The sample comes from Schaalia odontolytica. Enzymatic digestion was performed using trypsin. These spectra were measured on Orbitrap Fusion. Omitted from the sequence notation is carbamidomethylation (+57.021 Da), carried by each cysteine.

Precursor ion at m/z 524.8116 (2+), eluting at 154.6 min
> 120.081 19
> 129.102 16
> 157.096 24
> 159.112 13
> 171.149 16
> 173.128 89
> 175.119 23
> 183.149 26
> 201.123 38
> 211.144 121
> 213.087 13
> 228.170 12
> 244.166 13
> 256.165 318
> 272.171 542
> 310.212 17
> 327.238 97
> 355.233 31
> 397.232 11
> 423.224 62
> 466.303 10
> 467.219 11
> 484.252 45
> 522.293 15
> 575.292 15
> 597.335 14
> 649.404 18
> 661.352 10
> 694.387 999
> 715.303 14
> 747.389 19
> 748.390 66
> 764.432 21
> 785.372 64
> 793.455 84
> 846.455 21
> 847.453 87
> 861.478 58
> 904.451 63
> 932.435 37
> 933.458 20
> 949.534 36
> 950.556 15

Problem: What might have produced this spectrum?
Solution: VGVVPLPDPR (99%)

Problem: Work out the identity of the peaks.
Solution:
  129.102 a2
  157.096 b2
  175.119 y1
  183.149 int. PL-28
  211.144 int. PL
  213.087 int. PD
  228.170 a3
  256.165 b3
  272.171 y2
  310.212 int. VPL
  327.238 a4
  355.233 b4
  397.232 y7^2+
  423.224 int. PLPD
  467.219 y4-17
  484.252 y4
  597.335 y5
  694.387 y6
  793.455 y7

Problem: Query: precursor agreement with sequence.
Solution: Expected m/z 524.8111; deviation +0.9 ppm.